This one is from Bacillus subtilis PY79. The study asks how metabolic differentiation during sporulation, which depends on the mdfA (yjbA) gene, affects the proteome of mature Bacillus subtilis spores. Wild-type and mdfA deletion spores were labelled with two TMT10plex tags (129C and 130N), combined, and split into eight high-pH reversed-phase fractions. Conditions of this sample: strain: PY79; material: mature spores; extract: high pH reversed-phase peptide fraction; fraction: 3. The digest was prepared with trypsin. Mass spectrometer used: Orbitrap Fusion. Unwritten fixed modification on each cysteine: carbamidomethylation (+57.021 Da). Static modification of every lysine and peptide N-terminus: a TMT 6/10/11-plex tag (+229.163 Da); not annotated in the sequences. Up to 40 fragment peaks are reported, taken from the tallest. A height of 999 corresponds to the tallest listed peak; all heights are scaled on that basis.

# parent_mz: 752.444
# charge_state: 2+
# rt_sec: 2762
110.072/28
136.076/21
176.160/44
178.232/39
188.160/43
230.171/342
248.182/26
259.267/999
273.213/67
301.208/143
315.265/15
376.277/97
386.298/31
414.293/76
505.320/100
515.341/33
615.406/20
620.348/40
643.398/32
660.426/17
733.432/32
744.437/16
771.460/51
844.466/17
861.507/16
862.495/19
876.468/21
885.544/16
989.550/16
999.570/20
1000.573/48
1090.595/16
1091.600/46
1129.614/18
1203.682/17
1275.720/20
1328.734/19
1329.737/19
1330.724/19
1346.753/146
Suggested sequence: AITQQLDEK (0.99)
Modifications: only the fixed ones
Formula: C60[13C]8H116N14[15N]2O21
Calculated mass: 1502.8710 Da
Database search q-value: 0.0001
Neutral mass: 1502.873 Da
Order not fixed by the main ion series: none
Peak assignments: 230.171 [tag ion]; 273.213 [a1]; 301.208 [b1]; 376.277 [y1]; 386.298 [a2]; 414.293 [b2]; 505.320 [y2]; 515.341 [b3]; 615.406 [a4]; 620.348 [y3]; 643.398 [b4]; 733.432 [y4]; 771.460 [b5]; 844.466 [y5-NH3]; 989.550 [y6]; 999.570 [b7]; 1090.595 [y7]; 1203.682 [y8]